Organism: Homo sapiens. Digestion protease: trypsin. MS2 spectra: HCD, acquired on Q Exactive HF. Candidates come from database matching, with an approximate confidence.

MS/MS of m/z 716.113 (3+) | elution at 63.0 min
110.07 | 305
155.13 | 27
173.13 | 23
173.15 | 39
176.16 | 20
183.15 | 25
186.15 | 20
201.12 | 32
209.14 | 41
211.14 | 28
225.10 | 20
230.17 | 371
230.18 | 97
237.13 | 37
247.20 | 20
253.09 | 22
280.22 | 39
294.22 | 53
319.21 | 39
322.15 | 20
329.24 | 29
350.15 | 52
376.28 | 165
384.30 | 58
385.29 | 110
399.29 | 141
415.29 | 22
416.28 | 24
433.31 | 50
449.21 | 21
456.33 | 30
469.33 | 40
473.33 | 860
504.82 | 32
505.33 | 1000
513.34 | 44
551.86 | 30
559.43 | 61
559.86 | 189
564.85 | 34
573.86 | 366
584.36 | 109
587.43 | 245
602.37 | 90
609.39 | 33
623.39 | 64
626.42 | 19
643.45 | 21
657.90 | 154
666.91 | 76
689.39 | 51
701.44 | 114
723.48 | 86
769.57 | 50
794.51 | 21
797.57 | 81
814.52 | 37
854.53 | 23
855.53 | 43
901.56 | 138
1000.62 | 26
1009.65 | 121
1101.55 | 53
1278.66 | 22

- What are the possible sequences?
  1) [+229.1629]-K[+229.1629]PLPDHVSIVEPK[+229.1629], 99%

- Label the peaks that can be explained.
  505.33 b5(2+), 473.33 y2, 230.17 whole tag, 573.86 b6(2+), 110.07 Imm-H, 587.43 b1, 376.28 y1, 657.90 b8-H2O(2+), 399.29 b3(2+), 901.56 y6, 1009.65 b5, 701.44 y4, 584.36 y3-H2O, 602.37 y3, 797.57 b3, 666.91 b8(2+), 623.39 b7(2+), 559.43 a1, 294.22 b1(2+), 350.15 PDH internal, 769.57 a3, 209.14 HV-CO internal, 237.13 HV internal, 814.52 y5, 564.85 b6-H2O(2+), 201.12 SI internal, 211.14 PL internal, 1000.62 y7, 183.15 PL-CO internal, 173.13 SI-CO internal, 253.09 DH internal, 449.21 PDHV internal, 225.10 DH-CO internal

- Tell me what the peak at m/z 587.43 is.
  The identity of the m/z 587.43 peak is b1: the first residue (K), charge 1+.

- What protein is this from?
  Small ribosomal subunit protein uS3 (RPS3, P23396), residues 202 to 214.